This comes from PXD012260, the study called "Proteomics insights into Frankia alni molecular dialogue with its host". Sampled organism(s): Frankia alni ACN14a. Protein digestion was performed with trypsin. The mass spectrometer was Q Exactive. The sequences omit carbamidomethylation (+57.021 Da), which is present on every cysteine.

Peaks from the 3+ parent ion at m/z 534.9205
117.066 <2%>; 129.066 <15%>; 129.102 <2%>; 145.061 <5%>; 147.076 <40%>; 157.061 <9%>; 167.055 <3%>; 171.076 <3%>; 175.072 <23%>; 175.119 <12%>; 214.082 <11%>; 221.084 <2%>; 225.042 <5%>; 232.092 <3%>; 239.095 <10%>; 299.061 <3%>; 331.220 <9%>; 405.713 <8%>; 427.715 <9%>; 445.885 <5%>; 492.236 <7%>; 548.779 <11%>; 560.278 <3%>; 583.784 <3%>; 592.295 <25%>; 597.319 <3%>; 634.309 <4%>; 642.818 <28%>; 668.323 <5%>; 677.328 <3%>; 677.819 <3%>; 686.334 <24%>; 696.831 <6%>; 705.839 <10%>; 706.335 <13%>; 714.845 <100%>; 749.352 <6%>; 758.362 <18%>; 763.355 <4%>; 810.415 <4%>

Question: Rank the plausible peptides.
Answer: {"SSGSTSLEQEHERR": "confident"}

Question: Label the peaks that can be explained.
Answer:
714.845  y12++
147.076  a2+
642.818  y10++
592.295  y9++
686.334  y11++
175.072  b2+
758.362  y13++
706.335  y12-NH3++
175.119  y1+
548.779  y8++
214.082  b3-H2O+
705.839  y12-H2O++
427.715  y6++
157.061  b2-H2O+
331.220  y2+
492.236  y7++
749.352  y13-H2O++
145.061  int(SG)
634.309  y10-NH3++
583.784  y9-NH3++
597.319  y4+
677.819  y11-NH3++
677.328  y11-H2O++
232.092  b3+
117.066  int(SG-CO)

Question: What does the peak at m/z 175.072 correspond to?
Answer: mz=175.072; ion=b2+; description=the first 2 residues (SS), charge 1+

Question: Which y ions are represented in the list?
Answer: y1, y2, y4, y6, y7, y8, y9, y10, y11, y12 and y13.

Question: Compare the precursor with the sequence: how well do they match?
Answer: The m/z should be 534.9204 in theory, so the error is +0.2 ppm.